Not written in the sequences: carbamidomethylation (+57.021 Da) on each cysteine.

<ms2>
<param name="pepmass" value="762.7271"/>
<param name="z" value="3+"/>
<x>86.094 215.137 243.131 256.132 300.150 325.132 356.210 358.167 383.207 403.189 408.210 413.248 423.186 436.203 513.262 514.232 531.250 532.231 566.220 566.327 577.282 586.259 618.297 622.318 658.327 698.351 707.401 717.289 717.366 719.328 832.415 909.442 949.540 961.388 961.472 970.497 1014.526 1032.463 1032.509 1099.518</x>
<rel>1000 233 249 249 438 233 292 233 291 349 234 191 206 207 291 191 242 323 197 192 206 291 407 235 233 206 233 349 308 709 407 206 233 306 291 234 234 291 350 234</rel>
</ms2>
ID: ELLLGPSIACTVAELTSQNNR (fairly confident, 90%)
Chemical formula: C96H164N28O34S
Calculated mass: 2285.1685 Da
Precursor mass error: -4.0 ppm
Intensity explained: 30%
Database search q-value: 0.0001
Observed mass: 2285.159 Da
Order not shown by the fragments: E1-L2, G5-V12, L15-T16, S17-R21
Peak identities: 86.094 = imm. L/I, 215.137 = a2, 243.131 = b2, 408.210 = y7-NH3²⁺, 514.232 = y4-NH3, 618.297 = y5, 832.415 = y7, 909.442 = y17²⁺, 961.472 = y8, 1032.509 = y9

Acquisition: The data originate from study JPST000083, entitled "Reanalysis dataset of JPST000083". Species of origin: Homo sapiens. Sample conditions: strain: 414C2 induced pluripotent stem cell line; material: cells. Protein digestion was performed with trypsin. Instrument | TripleTOF 5600.